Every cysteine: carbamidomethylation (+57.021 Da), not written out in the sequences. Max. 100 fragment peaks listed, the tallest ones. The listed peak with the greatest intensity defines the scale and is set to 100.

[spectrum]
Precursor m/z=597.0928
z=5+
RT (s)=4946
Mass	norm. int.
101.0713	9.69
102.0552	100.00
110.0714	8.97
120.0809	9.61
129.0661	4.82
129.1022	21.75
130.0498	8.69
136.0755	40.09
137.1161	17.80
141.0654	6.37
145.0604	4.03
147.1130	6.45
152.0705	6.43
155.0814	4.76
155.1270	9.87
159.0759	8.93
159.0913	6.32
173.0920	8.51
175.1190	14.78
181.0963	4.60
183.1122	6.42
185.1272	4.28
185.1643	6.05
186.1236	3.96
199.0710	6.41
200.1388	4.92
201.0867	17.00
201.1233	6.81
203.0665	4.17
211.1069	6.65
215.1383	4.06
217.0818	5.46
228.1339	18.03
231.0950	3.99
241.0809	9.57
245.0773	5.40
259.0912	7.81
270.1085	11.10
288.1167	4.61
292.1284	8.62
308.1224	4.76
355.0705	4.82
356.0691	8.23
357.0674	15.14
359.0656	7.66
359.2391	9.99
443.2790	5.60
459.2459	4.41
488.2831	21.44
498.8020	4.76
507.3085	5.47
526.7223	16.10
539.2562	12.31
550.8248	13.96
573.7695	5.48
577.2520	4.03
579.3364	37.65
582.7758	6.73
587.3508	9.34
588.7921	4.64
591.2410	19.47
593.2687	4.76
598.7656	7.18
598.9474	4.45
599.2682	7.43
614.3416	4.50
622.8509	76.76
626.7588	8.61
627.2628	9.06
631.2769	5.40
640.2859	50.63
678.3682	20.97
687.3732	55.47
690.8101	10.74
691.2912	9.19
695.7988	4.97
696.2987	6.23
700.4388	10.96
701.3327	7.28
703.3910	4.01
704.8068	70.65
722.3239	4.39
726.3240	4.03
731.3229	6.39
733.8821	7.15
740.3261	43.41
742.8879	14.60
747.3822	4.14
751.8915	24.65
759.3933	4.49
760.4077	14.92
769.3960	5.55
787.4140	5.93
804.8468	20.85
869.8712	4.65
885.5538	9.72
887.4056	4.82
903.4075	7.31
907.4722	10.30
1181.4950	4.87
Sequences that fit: {"LNPHRESDGASDEAEESGSQGKLVEALR": "high, 99%"}
Molecular formula: C121H197N39O49
Precursor mass error: +5.2 ppm
Explained intensity: 66%
Protein match: Protein phosphatase 1B (PPM1B, O75688)
Organism: Homo sapiens
Observed mass: 2980.428 Da
Residues the ladder does not order: L1-N2, P3-E6, S7-A10, G21-K22, A26-L27
Fragment matches:
175.12  y1
359.24  y3
488.28  y4
587.35  y5
700.44  y6
885.55  y8
443.28  y8²⁺
507.31  y9²⁺
550.82  y10²⁺
579.34  y11²⁺
622.85  y12²⁺
687.37  y13²⁺
751.89  y14²⁺
787.41  y15²⁺
228.13  b2
747.38  b6
539.26  b10²⁺
582.78  b11²⁺
640.29  b12²⁺
704.81  b13²⁺
740.33  b14²⁺
804.85  b15²⁺
614.34  y12-NH3²⁺
678.37  y13-H2O²⁺
742.89  y14-H2O²⁺
211.11  b2-NH3
573.77  b11-H2O²⁺
631.28  b12-H2O²⁺
695.80  b13-H2O²⁺
696.30  b13-NH3²⁺
731.32  b14-H2O²⁺
200.14  a2
129.07  internal-GA
141.07  internal-AS-H2O
145.06  internal-SG
159.08  internal-AS
173.09  internal-EA-CO
185.13  internal-AL
186.12  internal-GK
199.07  internal-ES-H2O
201.09  internal-EA
203.07  internal-SD
217.08  internal-ES
241.08  internal-EE-H2O
245.08  internal-DE
259.09  internal-EE
722.32  internal-PHRESD
101.07  immonium Q
102.06  immonium E
110.07  immonium H

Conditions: The material is from Homo sapiens. Sample conditions: material: prostate tissue (FFPE radical prostatectomy); extract: whole cell protein extract, SAX fractionated; method: Super-SILAC spike-in reference, Q Exactive. For digestion, trypsin was used. The peptide ions were fragmented by HCD.